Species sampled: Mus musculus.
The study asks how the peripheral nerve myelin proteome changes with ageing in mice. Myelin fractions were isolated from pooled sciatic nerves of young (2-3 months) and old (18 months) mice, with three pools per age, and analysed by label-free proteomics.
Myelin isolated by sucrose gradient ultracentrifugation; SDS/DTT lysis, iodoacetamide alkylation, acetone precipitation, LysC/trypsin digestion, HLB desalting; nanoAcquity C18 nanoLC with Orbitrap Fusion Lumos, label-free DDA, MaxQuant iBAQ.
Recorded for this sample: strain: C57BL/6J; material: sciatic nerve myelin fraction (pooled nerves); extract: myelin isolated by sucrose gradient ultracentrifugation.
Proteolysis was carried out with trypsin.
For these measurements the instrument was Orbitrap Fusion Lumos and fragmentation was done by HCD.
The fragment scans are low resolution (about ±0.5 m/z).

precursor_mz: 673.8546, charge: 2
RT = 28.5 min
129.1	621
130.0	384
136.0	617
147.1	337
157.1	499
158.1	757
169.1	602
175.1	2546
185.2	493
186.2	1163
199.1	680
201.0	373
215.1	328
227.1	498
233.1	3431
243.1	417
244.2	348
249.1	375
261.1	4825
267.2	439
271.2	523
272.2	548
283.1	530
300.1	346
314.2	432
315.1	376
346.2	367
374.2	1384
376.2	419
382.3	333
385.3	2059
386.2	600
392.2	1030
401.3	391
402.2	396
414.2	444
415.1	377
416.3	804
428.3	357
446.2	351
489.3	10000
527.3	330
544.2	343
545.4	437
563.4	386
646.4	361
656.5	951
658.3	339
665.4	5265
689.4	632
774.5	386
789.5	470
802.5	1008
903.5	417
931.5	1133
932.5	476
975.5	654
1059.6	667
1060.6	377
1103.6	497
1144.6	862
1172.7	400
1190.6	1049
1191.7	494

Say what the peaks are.
a1 at 129.1, y1-H2O at 157.1, y1-NH3 at 158.1, y1 at 175.1, b2-NH3 at 227.1, b2 at 244.2, y2-NH3 at 271.2, y3 at 416.3, y4-H2O at 527.3, y4 at 545.4, y5 at 658.3, b5 at 689.4, a6 at 774.5, y6 at 789.5, b6 at 802.5, a7 at 903.5, b7 at 931.5, b7 M+1 at 932.5, y7 at 975.5, b8 at 1059.6, b8 M+1 at 1060.6, y8 at 1103.6, a9 at 1144.6, y9 at 1190.6, y9 M+1 at 1191.7

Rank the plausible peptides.
RSQWMLEQLR [near certain]

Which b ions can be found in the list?
b2, b5, b6, b7 and b8.

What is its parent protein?
Syntaxin-binding protein 6 (Stxbp6, Q8R3T5), residues 77 to 86.